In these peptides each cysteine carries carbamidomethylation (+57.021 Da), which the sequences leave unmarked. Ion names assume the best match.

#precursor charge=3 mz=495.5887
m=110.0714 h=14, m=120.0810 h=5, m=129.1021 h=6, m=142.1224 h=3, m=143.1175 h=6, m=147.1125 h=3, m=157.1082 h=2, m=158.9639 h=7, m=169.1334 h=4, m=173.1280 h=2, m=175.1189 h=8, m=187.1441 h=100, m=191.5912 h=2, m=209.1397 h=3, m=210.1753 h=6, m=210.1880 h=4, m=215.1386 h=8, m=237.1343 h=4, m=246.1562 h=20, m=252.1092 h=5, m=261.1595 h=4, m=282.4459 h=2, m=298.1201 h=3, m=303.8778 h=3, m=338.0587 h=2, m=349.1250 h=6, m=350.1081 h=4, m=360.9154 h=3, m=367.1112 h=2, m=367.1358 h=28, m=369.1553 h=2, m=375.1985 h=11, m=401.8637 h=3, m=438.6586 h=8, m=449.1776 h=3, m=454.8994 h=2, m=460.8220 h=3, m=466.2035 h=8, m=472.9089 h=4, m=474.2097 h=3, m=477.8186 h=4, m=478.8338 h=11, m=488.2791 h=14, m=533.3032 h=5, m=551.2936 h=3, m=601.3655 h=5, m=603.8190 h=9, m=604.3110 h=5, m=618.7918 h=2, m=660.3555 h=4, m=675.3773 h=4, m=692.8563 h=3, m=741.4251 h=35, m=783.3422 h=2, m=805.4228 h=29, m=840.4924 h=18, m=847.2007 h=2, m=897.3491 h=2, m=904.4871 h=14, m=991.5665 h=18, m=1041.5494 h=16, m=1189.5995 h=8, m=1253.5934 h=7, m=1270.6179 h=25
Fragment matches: a2 (187.14) | y7-CH4SO (741.43) | y7 (805.42) | DNH internal (367.14) | y11 (1270.62) | y2 (246.16) | y8-CH4SO (840.49) | y9 (1041.55) | imm(H) (110.07) | y4 (488.28) | y8 (904.49) | y3 (375.20) | y1 (175.12) | b2 (215.14) | DNHV internal (466.20) | y11-NH3 (1253.59) | NH internal (252.11) | y5 (601.37) | HV internal (237.13) | HV-CO internal (209.14) | y1-H2O (157.11)
Putative IDs:
1) TIDNHVGM(+15.99)LLEAR - confident, 99%
Mods: oxidation on M8
Elemental formula: C62H105N19O21S
Calculated monoisotopic mass: 1483.7453 Da
Precursor mass error: -0.7 ppm
Matched intensity: 67%
Bonds covered: 9 of 12
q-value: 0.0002
Taxon: Nitrososphaera viennensis
Neutral mass: 1483.744 Da
Stretches of unproven order: T1-I2, D3-N4, G7-M8

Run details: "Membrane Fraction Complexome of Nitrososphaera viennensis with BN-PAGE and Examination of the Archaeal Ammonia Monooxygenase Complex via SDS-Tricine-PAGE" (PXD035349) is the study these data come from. Sample from Nitrososphaera viennensis EN76. Recorded for this sample: strain: EN76; material: membrane fraction; medium: freshwater medium with ammonium chloride and pyruvate; setting: continuous bioreactor culture; extract: n-dodecyl-beta-D-maltoside solubilised membrane proteins, gel bands. Enzyme: trypsin. Measurements were performed with Q Exactive HF as the instrument. Peaks come from MaxQuant's processed lists, in which most multiply charged fragments are given as 1+.